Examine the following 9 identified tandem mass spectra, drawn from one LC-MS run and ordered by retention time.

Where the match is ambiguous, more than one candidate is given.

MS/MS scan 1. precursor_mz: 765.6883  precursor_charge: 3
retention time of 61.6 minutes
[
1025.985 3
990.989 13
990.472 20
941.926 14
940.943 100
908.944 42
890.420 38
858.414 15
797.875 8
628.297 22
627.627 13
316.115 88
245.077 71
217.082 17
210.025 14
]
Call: DEAVTGQSEM(+15.99)LKAEENRSER
Match confidence: 90%
Runners-up: none in contention
Precursor error: -0.6 ppm
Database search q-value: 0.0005
Organism: Pseudomonas putida
Measured neutral mass: 2294.043 Da
Residues whose order the peaks leave open: D1-E2, G6-Q7, S8-R20
Ions assigned:
940.943: y16^2+
316.115: b3
245.077: b2
908.944: y16-CH4SO^2+
890.420: y15^2+
217.082: a2
858.414: y15-CH4SO^2+
797.875: y13^2+

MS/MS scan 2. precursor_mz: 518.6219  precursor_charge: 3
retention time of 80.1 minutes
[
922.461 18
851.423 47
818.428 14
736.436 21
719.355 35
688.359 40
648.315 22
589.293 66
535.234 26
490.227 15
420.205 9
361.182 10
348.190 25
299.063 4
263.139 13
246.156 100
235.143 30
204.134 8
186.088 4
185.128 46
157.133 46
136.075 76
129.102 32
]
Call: VKPNTPVVAIDTDGK
Match confidence: 90%
Runners-up: none in contention
Precursor error: -1.4 ppm
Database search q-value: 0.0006
Measured neutral mass: 1552.844 Da
Residues whose order the peaks leave open: V1-V7, T12-D13, G14-K15
Ions assigned:
719.355: y7
129.102: y1-H2O
535.234: y5
648.315: y6
736.436: b7
818.428: y8
420.205: y4
204.134: y2

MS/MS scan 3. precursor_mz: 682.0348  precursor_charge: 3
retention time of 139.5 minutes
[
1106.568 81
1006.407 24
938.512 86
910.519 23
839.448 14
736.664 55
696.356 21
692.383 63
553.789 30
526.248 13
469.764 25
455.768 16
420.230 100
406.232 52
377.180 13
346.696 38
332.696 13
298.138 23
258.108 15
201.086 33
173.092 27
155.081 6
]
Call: GVIREHFVPAEIAVSYEK
Match confidence: 90%
Runners-up: none in contention
Precursor error: +1.8 ppm
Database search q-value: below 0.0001
Organism: Pseudomonas putida
Measured neutral mass: 2043.083 Da
Residues whose order the peaks leave open: G1-H6, P9-I12, A13-V14, S15-K18
Ions assigned:
420.230: b7^2+
938.512: b8
1106.568: y10
692.383: b6
346.696: b6^2+
201.086: internal-AE
553.789: y10^2+
173.092: internal-AE-CO
469.764: b8^2+
298.138: internal-PAE
910.519: a8
696.356: y6
839.448: b7
526.248: y4

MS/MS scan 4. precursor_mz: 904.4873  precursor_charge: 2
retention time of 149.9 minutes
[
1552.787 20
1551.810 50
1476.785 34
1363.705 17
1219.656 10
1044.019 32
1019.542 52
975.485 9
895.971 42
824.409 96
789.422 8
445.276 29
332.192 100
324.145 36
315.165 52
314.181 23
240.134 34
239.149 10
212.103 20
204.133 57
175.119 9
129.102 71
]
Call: KQFGQSIGEFQLIQGK
Match confidence: 90%
Runners-up: none in contention
Precursor error: -1.5 ppm
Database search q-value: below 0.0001
Organism: Pseudomonas putida
Measured neutral mass: 1806.960 Da
Residues whose order the peaks leave open: K1-Q2, F3-Q5, S6-I7, G8-E9, F10-L12, G15-K16
Ions assigned:
332.192: y3
129.102: y1-H2O
204.133: y2
315.165: y3-NH3
1019.542: y9
1551.810: y14
895.971: precursor-NH3^2+
1476.785: b13
240.134: b2-NH3
445.276: y4
314.181: y3-H2O
1363.705: b12
239.149: b2-H2O
1219.656: y11
975.485: b9
789.422: b7

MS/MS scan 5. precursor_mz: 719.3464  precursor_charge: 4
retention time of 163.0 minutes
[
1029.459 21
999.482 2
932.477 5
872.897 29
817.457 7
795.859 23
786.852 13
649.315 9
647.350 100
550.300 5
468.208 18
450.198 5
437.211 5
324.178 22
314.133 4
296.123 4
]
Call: TDKSAFSFQGHPEASPGPTDVAPLFDR
Match confidence: 90%
Runners-up: none in contention
Precursor error: -1.9 ppm
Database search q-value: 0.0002
Organism: Pseudomonas putida
Measured neutral mass: 2873.356 Da
Residues whose order the peaks leave open: T1-S15, P16-G17, P18-T19, V21-A22, F25-R27
Ions assigned:
647.350: y5
872.897: b17^2+
795.859: b15^2+
324.178: y5^2+
1029.459: b20^2+
468.208: internal-PGPTD
786.852: b15-H2O^2+
817.457: y7
932.477: y8
550.300: y4
437.211: y3
314.133: internal-PTD
296.123: internal-PTD-H2O

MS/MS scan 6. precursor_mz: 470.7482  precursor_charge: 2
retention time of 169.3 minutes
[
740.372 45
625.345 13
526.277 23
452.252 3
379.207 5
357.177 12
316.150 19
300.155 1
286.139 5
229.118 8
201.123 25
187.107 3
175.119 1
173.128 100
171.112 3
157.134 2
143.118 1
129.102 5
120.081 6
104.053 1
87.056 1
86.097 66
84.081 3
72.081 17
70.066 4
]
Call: SLDVFFGR
Match confidence: 99%
Runners-up: none in contention
Precursor error: +0.5 ppm
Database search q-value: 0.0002
Organism: Pseudomonas putida
Measured neutral mass: 939.482 Da
Residues whose order the peaks leave open: S1-L2, F6-G7
Ions assigned:
173.128: a2
86.097: immonium L/I
740.372: y6
201.123: b2
526.277: y4
316.150: b3
72.081: immonium V
625.345: y5
229.118: internal-LD
120.081: immonium F
379.207: y3
175.119: y1

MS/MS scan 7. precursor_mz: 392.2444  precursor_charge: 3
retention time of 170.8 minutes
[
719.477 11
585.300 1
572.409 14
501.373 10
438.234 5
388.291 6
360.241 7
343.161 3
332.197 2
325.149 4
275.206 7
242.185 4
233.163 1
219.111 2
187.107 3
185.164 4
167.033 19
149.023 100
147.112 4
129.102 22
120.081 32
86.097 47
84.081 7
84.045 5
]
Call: QDVIFALLKK
Match confidence: 99%
Runners-up: none in contention
Precursor error: -0.7 ppm
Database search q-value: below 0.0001
Organism: Pseudomonas putida
Measured neutral mass: 1173.711 Da
Residues whose order the peaks leave open: Q1-V3
Ions assigned:
86.097: immonium L/I
120.081: immonium F
129.102: y1-H2O
572.409: y5
719.477: y6
501.373: y4
275.206: y2
84.081: immonium K-NH3
360.241: y6^2+
388.291: y3
438.234: b4-H2O
84.045: immonium Q-NH3
242.185: internal-LK
325.149: b3-H2O
147.112: y1
343.161: b3
332.197: internal-IFA
219.111: internal-FA
585.300: b5-H2O

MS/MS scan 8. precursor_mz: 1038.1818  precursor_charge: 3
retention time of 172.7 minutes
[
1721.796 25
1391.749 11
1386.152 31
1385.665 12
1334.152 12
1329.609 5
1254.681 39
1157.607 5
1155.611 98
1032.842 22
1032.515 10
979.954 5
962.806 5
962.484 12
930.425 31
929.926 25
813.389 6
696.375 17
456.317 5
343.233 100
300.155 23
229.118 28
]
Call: VEAFNNAQDHFVSYVHVGAAAEHYLPVK
Match confidence: 90%
Runners-up: none in contention
Precursor error: +1.1 ppm
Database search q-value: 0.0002
Organism: Pseudomonas putida
Measured neutral mass: 3111.524 Da
Residues whose order the peaks leave open: V1-E2, F4-V15, G18-Y24, P26-K28
Ions assigned:
343.233: y3
1155.611: y11
1254.681: y12
930.425: b16^2+ 13C
229.118: b2
929.926: b16^2+
1721.796: b15
300.155: b3
1032.842: precursor-NH3^3+ 13C
696.375: y13^2+
1385.665: b25^2+
1391.749: y13
1032.515: precursor-NH3^3+
456.317: y4

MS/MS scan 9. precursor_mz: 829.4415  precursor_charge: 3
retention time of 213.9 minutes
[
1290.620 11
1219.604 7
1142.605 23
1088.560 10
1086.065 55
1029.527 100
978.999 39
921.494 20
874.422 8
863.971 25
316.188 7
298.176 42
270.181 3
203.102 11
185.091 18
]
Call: TTLLTDDGELVSLANRELLEQR
Match confidence: 90%
Runners-up: none in contention
Precursor error: +0.1 ppm
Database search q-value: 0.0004
Organism: Pseudomonas putida
Measured neutral mass: 2485.303 Da
Residues whose order the peaks leave open: G8-R22
Ions assigned:
1029.527: y18^2+
1086.065: y19^2+
298.176: b3-H2O
978.999: y17^2+
863.971: y15^2+
1142.605: y20^2+
921.494: y16^2+
185.091: b2-H2O
203.102: b2
316.188: b3

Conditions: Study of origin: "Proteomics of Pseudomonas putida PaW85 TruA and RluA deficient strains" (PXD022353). The sample was obtained from Pseudomonas putida KT2440. Sample conditions: strain: PaW85 (KT2440 isogenic); material: whole cells; genotype: rluA deletion; medium: M9 glucose + casamino acids; time: mid-log phase. The protease used was trypsin. What were the spectra measured on? LTQ Orbitrap XL.